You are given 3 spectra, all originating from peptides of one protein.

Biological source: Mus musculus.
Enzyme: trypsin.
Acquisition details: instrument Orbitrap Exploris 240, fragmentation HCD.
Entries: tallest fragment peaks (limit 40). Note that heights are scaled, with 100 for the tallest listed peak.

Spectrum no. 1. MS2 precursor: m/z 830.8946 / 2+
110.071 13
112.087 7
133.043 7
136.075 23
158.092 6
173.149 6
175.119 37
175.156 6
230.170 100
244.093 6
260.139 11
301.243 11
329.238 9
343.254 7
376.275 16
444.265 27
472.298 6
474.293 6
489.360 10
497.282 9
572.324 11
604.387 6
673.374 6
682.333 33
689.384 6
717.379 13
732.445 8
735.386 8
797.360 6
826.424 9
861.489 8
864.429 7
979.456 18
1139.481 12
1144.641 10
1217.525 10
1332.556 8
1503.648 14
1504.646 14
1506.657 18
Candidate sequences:
1. (tmt)-VDQYEDC(cam)YLAR (prob. 99%)
Explained peaks:
175.119,y1
682.333,y5
797.360,y6
1217.525,y9
1332.556,y10
329.238,b1
444.265,b2
572.324,b3
735.386,b4
864.429,b5
979.456,b6
1139.481,b7
158.092,y1-NH3
717.379,b4-H2O
301.243,a1
244.093,DQ internal
112.087,imm R-NH3
133.043,imm C(cam)
136.075,imm Y
230.170,whole tag

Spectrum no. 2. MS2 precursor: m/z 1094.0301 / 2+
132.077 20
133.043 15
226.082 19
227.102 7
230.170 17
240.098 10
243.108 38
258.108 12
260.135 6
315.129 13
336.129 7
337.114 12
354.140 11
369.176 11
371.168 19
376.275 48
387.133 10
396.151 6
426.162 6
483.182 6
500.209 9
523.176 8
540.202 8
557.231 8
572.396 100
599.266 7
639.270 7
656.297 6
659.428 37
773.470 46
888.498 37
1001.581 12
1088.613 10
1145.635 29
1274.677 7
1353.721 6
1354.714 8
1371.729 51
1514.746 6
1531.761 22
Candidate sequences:
1. NQQEGVC(cam)PEGSIDNSPVK(tmt) (prob. 99%)
Explained peaks:
376.275,y1
572.396,y3
659.428,y4
773.470,y5
888.498,y6
1001.581,y7
1088.613,y8
1145.635,y9
1274.677,y10
1371.729,y11
1531.761,y12
243.108,b2
371.168,b3
500.209,b4
557.231,b5
656.297,b6
1353.721,y11-H2O
1354.714,y11-NH3
1514.746,y12-NH3
226.082,b2-NH3
354.140,b3-NH3
483.182,b4-NH3
540.202,b5-NH3
639.270,b6-NH3
227.102,PE internal
240.098,QE-H2O internal
258.108,QE internal
315.129,QEG internal
387.133,C(cam)PE internal
599.266,PEGSID internal
133.043,imm C(cam)
230.170,whole tag

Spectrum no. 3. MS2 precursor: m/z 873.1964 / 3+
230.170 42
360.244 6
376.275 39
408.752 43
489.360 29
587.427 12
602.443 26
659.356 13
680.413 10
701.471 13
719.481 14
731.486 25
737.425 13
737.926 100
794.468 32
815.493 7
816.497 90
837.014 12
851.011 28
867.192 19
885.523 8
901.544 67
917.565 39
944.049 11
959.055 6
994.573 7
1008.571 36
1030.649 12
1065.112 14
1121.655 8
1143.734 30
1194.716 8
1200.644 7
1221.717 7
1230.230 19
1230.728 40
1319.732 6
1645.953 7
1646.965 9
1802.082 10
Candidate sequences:
1. (tmt)-K(tmt)NN(deam)GK(tmt)EDLIWEILK(tmt) (prob. 98%)
Explained peaks:
376.275,y1
489.360,y2
602.443,y3
731.486,y4
917.565,y5
1030.649,y6
1143.734,y7
1802.082,y11
901.544,y11^2+
959.055,y12^2+
587.427,b1
701.471,b2
816.497,b3
408.752,b3^2+
680.413,b6^2+
737.926,b7^2+
794.468,b8^2+
851.011,b9^2+
944.049,b10^2+
1008.571,b11^2+
1065.112,b12^2+
1121.655,b13^2+
867.192,precursor-H2O^3+
659.356,N(deam)GK(tmt)E internal
230.170,whole tag

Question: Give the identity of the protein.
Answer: Serotransferrin (Tf, Q921I1).

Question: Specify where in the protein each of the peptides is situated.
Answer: VDQYEDCYLAR (254-264), KNNGKEDLIWEILK (274-287), NQQEGVCPEGSIDNSPVK (344-361).

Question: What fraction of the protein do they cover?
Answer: Coverage = 43/697 residues = 6%.